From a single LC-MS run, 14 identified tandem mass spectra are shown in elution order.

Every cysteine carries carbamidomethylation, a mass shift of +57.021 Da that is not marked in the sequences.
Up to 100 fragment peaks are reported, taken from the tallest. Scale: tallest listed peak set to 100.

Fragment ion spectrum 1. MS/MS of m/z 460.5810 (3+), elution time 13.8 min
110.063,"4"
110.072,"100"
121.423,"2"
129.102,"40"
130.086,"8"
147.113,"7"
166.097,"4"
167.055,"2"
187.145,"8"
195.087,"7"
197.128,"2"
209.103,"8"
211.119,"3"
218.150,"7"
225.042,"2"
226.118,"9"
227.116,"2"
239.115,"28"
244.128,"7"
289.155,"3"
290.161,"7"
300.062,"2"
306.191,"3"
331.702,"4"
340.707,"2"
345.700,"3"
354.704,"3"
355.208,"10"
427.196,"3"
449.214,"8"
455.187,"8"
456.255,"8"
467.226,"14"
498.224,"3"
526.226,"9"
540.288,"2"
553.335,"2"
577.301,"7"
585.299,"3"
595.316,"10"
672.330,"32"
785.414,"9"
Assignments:
imm. H	110.072
y1-H2O	129.102
y1-NH3	130.086
y1	147.113
int HA	209.103
a2	211.119
y2	218.150
b2	239.115
int DK	244.128
b5-H2O^2+	289.155
b6-H2O^2+	345.700
b6^2+	354.704
y3	355.208
b4-H2O	449.214
int SETH	455.187
y4	456.255
b4	467.226
y5	585.299
b5	595.316
y6	672.330
y7	785.414
Peptide call: HTLDKISETHAK
Certainty: 99%
Calculated monoisotopic mass: 1378.7205 Da

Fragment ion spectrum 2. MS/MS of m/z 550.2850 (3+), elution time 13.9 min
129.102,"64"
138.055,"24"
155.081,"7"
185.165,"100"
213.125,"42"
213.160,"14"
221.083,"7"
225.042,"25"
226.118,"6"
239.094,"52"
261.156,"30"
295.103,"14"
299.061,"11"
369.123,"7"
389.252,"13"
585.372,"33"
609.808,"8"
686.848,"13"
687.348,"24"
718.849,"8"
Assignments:
y1-H2O	129.102
a2	185.165
b2	213.160
y2	261.156
y3	389.252
y5	585.372
y10^2+	609.808
y12-CH4SO^2+	686.848
y12^2+	718.849
Peptide call: VLAM(ox)DENM(ox)KPVKNK
Certainty: 90%
Calculated monoisotopic mass: 1647.8324 Da; Protein: NTR domain-containing protein (DPMN_172131, A0A9D4E2J1)

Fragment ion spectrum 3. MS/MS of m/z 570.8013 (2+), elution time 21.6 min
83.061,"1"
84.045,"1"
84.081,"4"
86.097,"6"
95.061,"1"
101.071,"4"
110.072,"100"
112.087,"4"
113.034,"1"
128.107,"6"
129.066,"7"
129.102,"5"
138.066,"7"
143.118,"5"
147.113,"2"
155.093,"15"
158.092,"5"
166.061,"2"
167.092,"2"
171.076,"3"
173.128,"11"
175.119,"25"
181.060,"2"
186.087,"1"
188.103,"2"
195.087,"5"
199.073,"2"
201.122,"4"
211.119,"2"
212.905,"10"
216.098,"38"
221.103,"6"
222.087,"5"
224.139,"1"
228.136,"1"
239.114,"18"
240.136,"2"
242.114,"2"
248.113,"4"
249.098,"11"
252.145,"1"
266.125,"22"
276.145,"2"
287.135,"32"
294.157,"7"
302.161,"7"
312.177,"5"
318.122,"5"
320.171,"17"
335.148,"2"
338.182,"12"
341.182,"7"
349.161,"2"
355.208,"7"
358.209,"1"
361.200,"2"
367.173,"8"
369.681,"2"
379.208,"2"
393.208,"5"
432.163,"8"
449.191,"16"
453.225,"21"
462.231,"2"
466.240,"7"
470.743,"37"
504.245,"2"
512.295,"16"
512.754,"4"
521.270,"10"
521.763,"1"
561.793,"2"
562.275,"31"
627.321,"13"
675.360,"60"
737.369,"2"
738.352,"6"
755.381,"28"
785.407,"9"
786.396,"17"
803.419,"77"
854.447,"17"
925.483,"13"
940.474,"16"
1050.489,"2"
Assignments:
imm. Q-NH3	84.045
imm. L/I	86.097
imm. Q	101.071
imm. H	110.072
imm. R-NH3	112.087
y1-NH3	158.092
a2	173.128
y1	175.119
b2	201.122
int TH-CO	211.119
int TH-H2O	221.103
int IN	228.136
int TH	239.114
int HQ	266.125
y2-NH3	318.122
b3-H2O	320.171
y2	335.148
b3	338.182
int THQ-H2O	349.161
int THQ	367.173
int HQL	379.208
y3-NH3	432.163
y3	449.191
y7-NH3^2+	462.231
b4	466.240
y7^2+	470.743
y8-NH3^2+	512.754
y8^2+	521.270
p-H2O^2+	561.793
y4	562.275
y5	675.360
y6-NH3	786.396
y6	803.419
y7	940.474
Peptide call: VTHQLINCR
Certainty: 99%
Calculated monoisotopic mass: 1139.5870 Da; Protein: KY-like immunoglobulin-like domain-containing protein (DPMN_098605, A0A9D4LCH7)

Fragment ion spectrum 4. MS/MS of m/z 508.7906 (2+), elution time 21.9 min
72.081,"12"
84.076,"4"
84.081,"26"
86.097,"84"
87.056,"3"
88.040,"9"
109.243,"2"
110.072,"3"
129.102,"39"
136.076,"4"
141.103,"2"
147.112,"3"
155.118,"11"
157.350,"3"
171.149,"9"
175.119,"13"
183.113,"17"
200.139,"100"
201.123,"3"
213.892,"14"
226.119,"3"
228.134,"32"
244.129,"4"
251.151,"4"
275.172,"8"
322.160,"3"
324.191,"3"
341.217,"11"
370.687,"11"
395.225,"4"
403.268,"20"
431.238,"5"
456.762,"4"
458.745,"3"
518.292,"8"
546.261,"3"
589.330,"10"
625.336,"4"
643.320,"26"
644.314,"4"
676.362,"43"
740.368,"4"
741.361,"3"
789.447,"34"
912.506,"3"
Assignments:
imm. K-NH3	84.081
imm. L/I	86.097
a1	87.056
imm. D	88.040
y1-H2O	129.102
y1	147.112
a2	200.139
y2-NH3	201.123
b2	228.134
int DK	244.129
y3	275.172
b3-NH3	324.191
b3	341.217
y8^2+	395.225
y4	403.268
y5	518.292
y6	589.330
y7	676.362
y8	789.447
Peptide call: NLLSADKGAK
Certainty: 99%
Calculated monoisotopic mass: 1015.5662 Da

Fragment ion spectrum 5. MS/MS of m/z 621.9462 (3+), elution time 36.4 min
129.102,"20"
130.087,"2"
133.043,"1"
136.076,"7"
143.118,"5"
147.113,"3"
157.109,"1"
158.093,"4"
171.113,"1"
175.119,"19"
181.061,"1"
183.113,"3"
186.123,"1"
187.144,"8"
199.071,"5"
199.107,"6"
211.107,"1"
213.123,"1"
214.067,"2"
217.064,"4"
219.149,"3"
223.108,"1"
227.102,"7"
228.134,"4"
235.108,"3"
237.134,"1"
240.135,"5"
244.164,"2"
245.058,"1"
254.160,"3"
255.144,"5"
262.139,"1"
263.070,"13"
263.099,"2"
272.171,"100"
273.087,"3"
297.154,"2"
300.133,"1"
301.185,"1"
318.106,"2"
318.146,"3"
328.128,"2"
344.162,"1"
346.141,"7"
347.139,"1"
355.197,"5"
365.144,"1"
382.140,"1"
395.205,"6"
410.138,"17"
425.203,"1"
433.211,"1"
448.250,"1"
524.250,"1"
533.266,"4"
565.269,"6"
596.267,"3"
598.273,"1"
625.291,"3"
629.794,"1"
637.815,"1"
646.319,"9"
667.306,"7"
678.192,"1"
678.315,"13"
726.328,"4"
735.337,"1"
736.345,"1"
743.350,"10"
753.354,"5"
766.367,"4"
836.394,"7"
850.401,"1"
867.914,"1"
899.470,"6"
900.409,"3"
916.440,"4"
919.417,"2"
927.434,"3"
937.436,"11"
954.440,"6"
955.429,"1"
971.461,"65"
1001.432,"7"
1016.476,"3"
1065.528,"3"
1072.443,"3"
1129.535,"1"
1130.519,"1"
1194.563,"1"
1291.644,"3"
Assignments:
imm. Y	136.076
y1-H2O	157.109
y1-NH3	158.093
y1	175.119
b2-CH4SO	199.071
b2-H2O	245.058
b2	263.070
b3-CH4SO	346.141
int PEK	355.197
a3	382.140
y3	395.205
b3	410.138
y4	524.250
y9-CH4SO^2+	533.266
y9^2+	565.269
y5	625.291
y10^2+	629.794
y11-CH4SO^2+	646.319
y11^2+	678.315
y6-H2O	735.337
y6	753.354
y7-CH4SO	836.394
y8-CH4SO	937.436
y8	1001.432
y9-CH4SO	1065.528
y9	1129.535
Peptide call: M(ox)DFVPEKTM(ox)QTEGYR
Certainty: 99%
Calculated monoisotopic mass: 1862.8179 Da; Protein: Uncharacterized protein (DPMN_026955, A0A9D4LS11)

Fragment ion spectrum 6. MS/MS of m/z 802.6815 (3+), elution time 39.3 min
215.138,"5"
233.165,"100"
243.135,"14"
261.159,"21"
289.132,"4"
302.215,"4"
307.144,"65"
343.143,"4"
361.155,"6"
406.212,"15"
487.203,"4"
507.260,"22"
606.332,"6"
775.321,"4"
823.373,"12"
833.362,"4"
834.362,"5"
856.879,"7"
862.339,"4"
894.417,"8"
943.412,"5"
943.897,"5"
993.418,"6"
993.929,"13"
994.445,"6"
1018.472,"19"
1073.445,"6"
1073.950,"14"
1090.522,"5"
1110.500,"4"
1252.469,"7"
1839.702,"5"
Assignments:
a2	233.165
b2	261.159
y2-H2O	289.132
y2	307.144
int CVT-H2O	343.143
int CVT	361.155
y3	406.212
y4	507.260
y5	606.332
y7	823.373
y15^2+	856.879
y8	894.417
y18^2+	993.418
y19^2+	1073.445
y19^2+ M+1	1073.950
y10	1110.500
Peptide call: FICTGDGRQCTSEAGCVTVCK
Certainty: 99%
Calculated monoisotopic mass: 2405.0232 Da; Protein: Uncharacterized protein (DPMN_031324, A0A9D4RH80)

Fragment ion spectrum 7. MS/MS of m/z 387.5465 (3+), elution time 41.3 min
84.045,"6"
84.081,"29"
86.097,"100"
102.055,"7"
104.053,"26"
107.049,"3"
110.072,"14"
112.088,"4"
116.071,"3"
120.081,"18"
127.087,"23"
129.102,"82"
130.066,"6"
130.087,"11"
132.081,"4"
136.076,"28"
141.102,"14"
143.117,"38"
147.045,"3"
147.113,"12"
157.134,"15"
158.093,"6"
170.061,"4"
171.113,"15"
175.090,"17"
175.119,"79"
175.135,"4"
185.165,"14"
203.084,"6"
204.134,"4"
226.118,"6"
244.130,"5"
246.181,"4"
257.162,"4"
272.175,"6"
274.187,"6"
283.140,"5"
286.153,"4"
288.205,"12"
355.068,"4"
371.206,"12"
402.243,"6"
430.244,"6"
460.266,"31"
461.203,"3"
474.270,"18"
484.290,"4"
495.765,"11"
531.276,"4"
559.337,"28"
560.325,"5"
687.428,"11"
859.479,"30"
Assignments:
imm. K-NH3	84.081
imm. M	104.053
imm. R-NH3	112.088
a2	143.117
y1-NH3	158.093
b2	171.113
y1	175.119
y2-NH3	257.162
y2	274.187
y7^2+	430.244
y3	460.266
y8^2+	495.765
y9^2+	531.276
y4	559.337
y5	687.428
y7	859.479
Peptide call: VAMGDKVWVR
Certainty: 99%
Calculated monoisotopic mass: 1159.6172 Da

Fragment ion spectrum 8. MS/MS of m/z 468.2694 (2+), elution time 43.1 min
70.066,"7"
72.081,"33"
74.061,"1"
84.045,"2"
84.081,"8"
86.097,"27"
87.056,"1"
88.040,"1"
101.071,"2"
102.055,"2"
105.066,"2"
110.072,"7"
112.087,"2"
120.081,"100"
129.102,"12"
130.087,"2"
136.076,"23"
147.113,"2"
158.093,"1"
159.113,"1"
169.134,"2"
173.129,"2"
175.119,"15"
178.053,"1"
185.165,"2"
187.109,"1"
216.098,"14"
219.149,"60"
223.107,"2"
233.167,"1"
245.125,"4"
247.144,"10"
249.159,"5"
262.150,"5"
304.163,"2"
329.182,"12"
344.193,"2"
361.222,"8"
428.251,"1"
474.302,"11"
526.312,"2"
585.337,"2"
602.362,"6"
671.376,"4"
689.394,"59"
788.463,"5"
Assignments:
imm. V	72.081
imm. Q-NH3	84.045
imm. L/I	86.097
imm. Q	101.071
imm. R-NH3	112.087
imm. F	120.081
y1-NH3	158.093
int VS-CO	159.113
y1	175.119
int VS	187.109
int SQ	216.098
a2	219.149
y2-NH3	245.125
b2	247.144
y2	262.150
int SQL	329.182
y3-NH3	344.193
y3	361.222
int VSQL	428.251
y4	474.302
y5-NH3	585.337
y5	602.362
y6	689.394
y7	788.463
Peptide call: FVSQLVSR
Certainty: 99%
Calculated monoisotopic mass: 934.5236 Da; Protein: SUEL-type lectin domain-containing protein (DPMN_096339, A0A9D4L9P8)

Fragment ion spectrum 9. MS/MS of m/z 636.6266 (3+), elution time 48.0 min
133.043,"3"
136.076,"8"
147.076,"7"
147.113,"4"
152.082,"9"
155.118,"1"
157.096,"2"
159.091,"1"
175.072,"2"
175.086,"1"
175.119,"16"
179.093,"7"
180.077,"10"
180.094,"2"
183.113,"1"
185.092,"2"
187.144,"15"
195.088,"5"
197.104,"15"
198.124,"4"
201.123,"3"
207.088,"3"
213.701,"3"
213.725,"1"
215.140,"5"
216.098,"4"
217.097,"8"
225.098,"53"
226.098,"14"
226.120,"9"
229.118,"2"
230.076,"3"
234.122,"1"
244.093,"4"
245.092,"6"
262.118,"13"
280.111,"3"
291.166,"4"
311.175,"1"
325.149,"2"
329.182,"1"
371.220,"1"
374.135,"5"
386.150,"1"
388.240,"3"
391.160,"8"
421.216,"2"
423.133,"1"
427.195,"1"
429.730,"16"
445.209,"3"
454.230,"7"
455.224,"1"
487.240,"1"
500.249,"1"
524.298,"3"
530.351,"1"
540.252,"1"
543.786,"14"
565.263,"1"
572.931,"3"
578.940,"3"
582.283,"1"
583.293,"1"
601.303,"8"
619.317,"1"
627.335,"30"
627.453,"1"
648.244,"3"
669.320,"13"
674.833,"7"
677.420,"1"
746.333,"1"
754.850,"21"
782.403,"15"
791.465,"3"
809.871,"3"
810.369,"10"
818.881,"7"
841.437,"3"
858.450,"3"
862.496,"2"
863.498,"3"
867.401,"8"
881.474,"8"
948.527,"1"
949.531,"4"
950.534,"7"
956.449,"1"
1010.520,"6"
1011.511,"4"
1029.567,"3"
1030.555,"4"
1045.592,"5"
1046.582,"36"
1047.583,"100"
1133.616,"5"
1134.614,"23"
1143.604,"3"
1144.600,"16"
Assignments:
imm. C(cam)	133.043
a2	147.076
b2	175.072
y1	175.119
y3-NH3	371.220
y3	388.240
y7-NH3^2+	421.216
y7^2+	429.730
y8^2+	487.240
y4-NH3	500.249
y9^2+	543.786
y10^2+	601.303
y11^2+	674.833
y12-NH3^2+	746.333
y12^2+	754.850
y13-H2O^2+	809.871
y13-NH3^2+	810.369
y13^2+	818.881
y7-NH3	841.437
y7	858.450
y14^2+	867.401
y8-NH3	956.449
Peptide call: SSPQCFDLDNNLEGRR
Certainty: 99%
Calculated monoisotopic mass: 1906.8592 Da; Protein: Sulfatase N-terminal domain-containing protein (DPMN_027439, A0A9D4RDG2)

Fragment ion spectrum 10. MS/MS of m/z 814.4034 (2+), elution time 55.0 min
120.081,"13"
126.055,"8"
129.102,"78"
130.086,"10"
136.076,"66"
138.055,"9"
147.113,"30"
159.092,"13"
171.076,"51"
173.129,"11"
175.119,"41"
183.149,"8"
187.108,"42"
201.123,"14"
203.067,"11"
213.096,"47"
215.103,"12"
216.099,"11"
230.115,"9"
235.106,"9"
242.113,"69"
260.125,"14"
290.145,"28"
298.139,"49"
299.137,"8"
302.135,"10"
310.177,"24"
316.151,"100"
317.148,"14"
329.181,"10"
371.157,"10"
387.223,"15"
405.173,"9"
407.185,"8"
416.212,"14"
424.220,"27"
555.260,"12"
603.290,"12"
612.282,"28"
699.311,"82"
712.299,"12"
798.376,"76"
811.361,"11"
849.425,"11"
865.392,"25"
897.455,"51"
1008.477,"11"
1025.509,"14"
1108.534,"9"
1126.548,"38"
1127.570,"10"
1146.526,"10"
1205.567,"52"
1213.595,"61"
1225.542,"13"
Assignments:
y1-H2O	129.102
y1-NH3	130.086
imm. Y	136.076
y1	147.113
a2	173.129
int VS	187.108
b2	201.123
int SD	203.067
int DV	215.103
int TQ	230.115
b3-H2O	298.139
int STQ-H2O	299.137
int SDV	302.135
y2	310.177
b3	316.151
int STQ	317.148
int TQV	329.181
y3-NH3	407.185
int VSTQ	416.212
y3	424.220
y4	555.260
b6	603.290
y5	612.282
y6	699.311
y7	798.376
y8	897.455
y9-NH3	1008.477
y9	1025.509
y10-H2O	1108.534
y10	1126.548
y11	1213.595
Peptide call: ISDVSTQVVSGMNYK
Certainty: 99%
Calculated monoisotopic mass: 1626.7923 Da

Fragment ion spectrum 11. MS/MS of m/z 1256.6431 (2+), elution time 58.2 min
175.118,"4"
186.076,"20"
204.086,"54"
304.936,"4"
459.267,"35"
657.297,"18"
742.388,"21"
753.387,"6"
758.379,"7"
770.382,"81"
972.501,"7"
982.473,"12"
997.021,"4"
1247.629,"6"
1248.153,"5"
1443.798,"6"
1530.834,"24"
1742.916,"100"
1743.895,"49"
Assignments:
y1	175.118
y5	459.267
b5	657.297
a6	742.388
y8	758.379
b6	770.382
y10	972.501
b8	982.473
y19^2+	997.021
p-H2O^2+	1247.629
p-NH3^2+	1248.153
y14	1443.798
y15	1530.834
y17	1742.916
Peptide call: FKDEHIPDSPFKVTISPDGGVAR
Certainty: 90%
Calculated monoisotopic mass: 2511.2758 Da; Protein: Filamin-A (DPMN_032751, A0A9D4RKE0)

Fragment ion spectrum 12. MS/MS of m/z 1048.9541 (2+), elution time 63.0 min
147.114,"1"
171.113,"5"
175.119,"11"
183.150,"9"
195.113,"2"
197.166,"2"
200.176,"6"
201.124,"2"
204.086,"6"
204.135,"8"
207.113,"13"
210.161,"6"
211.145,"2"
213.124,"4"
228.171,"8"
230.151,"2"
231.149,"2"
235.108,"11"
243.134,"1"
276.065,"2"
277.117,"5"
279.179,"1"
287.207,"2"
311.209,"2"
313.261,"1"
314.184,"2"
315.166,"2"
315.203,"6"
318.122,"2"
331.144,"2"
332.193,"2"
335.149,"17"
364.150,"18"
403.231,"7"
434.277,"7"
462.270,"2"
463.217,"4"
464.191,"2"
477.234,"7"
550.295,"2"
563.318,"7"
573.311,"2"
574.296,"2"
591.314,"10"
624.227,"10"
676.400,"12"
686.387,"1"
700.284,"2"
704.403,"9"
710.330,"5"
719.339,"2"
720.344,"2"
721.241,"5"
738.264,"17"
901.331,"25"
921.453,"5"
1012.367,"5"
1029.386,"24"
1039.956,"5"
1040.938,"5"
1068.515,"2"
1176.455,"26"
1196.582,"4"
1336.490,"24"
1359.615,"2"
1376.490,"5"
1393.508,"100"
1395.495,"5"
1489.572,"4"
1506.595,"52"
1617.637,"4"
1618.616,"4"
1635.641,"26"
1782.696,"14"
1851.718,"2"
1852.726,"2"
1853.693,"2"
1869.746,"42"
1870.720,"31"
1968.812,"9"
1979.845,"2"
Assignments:
int LG	171.113
y1	175.119
a2	200.176
int SF-CO	207.113
b2-H2O	210.161
b2-NH3	211.145
b2	228.171
int SF	235.108
int EL	243.134
int FE	277.117
a3	287.207
b3	315.203
y2-NH3	318.122
int LGC	331.144
y2	335.149
int SFE	364.150
a4	434.277
b4	462.270
int VSFE	463.217
y3	464.191
int SFEL	477.234
a5	563.318
b5-H2O	573.311
b5-NH3	574.296
b5	591.314
y4	624.227
a6	676.400
b6-H2O	686.387
b6	704.403
y5-NH3	721.241
y5	738.264
y6	901.331
b8	921.453
y7-NH3	1012.367
y7	1029.386
p-H2O^2+	1039.956
b9	1068.515
y8	1176.455
b10	1196.582
y9	1336.490
y10-NH3	1376.490
y10	1393.508
y11-NH3	1489.572
y11	1506.595
y12-H2O	1617.637
y12-NH3	1618.616
y12	1635.641
y13	1782.696
y14-H2O	1851.718
y14-NH3	1852.726
y14	1869.746
y15	1968.812
Peptide call: KVSFELGCFQYNCECR
Certainty: 99%
Calculated monoisotopic mass: 2095.8914 Da; Protein: Uncharacterized protein (DPMN_031327, A0A9D4RIZ7)

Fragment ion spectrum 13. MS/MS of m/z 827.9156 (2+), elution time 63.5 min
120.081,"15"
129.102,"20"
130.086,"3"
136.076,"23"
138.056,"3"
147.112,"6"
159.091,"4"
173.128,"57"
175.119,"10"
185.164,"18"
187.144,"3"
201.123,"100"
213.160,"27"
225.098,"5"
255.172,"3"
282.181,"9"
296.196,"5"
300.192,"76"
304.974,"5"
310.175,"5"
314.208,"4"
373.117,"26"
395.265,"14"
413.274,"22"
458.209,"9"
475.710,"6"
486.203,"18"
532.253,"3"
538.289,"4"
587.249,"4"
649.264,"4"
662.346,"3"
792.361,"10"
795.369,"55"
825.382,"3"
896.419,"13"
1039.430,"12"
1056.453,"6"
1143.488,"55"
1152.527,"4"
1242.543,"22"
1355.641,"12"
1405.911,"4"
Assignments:
y1-H2O	129.102
y1-NH3	130.086
imm. Y	136.076
y1	147.112
a2	173.128
int VL-CO	185.164
b2	201.123
int VL	213.160
b3-H2O	282.181
b3	300.192
y2	310.175
int PCD	373.117
b4-H2O	395.265
b4	413.274
int PCDI	486.203
y4	538.289
int PCDIY	649.264
y6	795.369
y7	896.419
y8-NH3	1039.430
y8	1056.453
y9	1143.488
y10	1242.543
y11	1355.641
Peptide call: TVVLVSCTPCDIYK
Certainty: 99%
Calculated monoisotopic mass: 1653.8106 Da; Protein: VWFD domain-containing protein (DPMN_105036, A0A9D4H8U5)

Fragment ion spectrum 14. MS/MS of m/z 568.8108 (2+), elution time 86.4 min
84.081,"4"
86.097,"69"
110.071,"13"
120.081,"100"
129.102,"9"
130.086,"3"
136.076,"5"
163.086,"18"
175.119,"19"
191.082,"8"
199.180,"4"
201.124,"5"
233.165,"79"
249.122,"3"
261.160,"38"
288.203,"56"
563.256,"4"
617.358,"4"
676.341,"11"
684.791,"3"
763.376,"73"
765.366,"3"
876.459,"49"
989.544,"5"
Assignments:
imm. L/I	86.097
imm. F	120.081
y1	175.119
int IS	201.124
a2	233.165
b2	261.160
y2	288.203
y4	563.256
y5	676.341
y6	763.376
y7	876.459
y8	989.544
Peptide call: FLISLCDIR
Certainty: 99%
Calculated monoisotopic mass: 1135.6060 Da; Protein: Uncharacterized protein (DPMN_141102, A0A9D4G8U5)

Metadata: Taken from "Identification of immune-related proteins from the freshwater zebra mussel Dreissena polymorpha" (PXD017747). Taxon: Dreissena polymorpha. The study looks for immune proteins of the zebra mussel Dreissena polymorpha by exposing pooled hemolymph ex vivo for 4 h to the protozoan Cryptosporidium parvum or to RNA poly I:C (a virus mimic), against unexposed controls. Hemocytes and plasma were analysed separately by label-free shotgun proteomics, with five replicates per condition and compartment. Digestion protease: trypsin. Data acquired on Q Exactive HF.